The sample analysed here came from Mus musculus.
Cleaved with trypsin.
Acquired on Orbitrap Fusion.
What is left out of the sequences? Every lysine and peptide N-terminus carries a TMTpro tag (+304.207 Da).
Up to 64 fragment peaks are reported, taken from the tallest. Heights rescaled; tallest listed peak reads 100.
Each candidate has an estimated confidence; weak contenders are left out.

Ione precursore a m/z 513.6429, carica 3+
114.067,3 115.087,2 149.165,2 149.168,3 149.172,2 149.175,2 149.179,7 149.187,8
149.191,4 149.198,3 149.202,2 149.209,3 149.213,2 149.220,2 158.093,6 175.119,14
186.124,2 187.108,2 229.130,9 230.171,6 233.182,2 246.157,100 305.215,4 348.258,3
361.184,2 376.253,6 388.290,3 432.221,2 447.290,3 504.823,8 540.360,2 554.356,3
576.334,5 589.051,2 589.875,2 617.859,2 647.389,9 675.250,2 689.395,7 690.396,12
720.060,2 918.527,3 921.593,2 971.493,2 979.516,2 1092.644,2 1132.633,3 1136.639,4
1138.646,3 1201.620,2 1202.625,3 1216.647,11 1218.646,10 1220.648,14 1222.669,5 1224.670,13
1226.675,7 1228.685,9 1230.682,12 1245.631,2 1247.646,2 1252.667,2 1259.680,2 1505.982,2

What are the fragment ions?
y1 +R: 175.119
y2 +A: 246.157
y3 +D: 361.184
y4 +A: 432.221
y7 +EKV: 1092.644
b1 +A: 376.253
b2 +A: 447.290
b3 +E: 576.334
b4^2 +K: 504.823
b5^2 +V: 554.356
b6^2 +A: 589.875
b7^2 +D: 647.389
y1-NH3: 158.093
y2-NH3: 229.130
a1: 348.258
whole tag: 305.215

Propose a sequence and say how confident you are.
AAEKVADAR
Match probability: 99%
Could also be: n/a

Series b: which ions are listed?
b1, b2, b3, b4, b5, b6 and b7.